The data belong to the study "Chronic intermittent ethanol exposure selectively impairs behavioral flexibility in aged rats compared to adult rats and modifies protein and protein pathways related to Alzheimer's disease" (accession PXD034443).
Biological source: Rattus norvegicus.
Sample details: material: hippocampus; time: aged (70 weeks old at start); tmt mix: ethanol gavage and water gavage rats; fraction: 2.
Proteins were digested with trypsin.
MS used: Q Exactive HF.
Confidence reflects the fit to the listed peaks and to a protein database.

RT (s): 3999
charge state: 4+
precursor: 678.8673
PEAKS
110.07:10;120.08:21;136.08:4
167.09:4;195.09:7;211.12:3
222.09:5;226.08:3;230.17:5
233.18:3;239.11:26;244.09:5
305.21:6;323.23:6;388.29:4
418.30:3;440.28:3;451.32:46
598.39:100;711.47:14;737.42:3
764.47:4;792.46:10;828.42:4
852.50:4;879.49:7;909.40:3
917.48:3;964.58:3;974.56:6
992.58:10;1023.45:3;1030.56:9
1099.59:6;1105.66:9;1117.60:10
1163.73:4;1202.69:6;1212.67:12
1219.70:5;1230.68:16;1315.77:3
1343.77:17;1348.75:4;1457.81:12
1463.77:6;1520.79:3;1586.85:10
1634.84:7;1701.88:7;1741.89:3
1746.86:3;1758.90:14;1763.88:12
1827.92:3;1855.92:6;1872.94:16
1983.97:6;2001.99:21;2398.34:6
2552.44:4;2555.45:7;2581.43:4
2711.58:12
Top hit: (+304.21)-THPNYISIINEDGNEIFK(+304.21)
P(correct): 0.99
Mods: a TMTpro tag on the N-terminus and a TMTpro tag on K18
Calculated mass: 2711.4416 Da
Mass error: -0.5 ppm
Share of listed intensity explained: 64%
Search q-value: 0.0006
Source protein: Glutamate carboxypeptidase 2 (Folh1, P70627)
Protein positions: 125-142
Species: Rattus norvegicus
Measured neutral mass: 2711.440 Da
Fragment assignments:
- y2, 598.39
- y1, 451.32
- immonium F, 120.08
- b15, 2001.99
- b9, 1343.77
- b14, 1872.94
- b8, 1230.68
- b13, 1758.90
- y3, 711.47
- b8-H2O, 1212.67
- b10, 1457.81
- b7, 1117.60
- immonium H, 110.07
- b11, 1586.85
- b6, 1030.56
- b12, 1701.88
- whole tag, 305.21
- b15-H2O, 1983.97
- b7-H2O, 1099.59
- a8, 1202.69
- b14-NH3, 1855.92
- internal-NE, 244.09
- immonium Y, 136.08
- a9, 1315.77
- internal-NE-H2O, 226.08
- b5, 917.48
- b13-NH3, 1741.89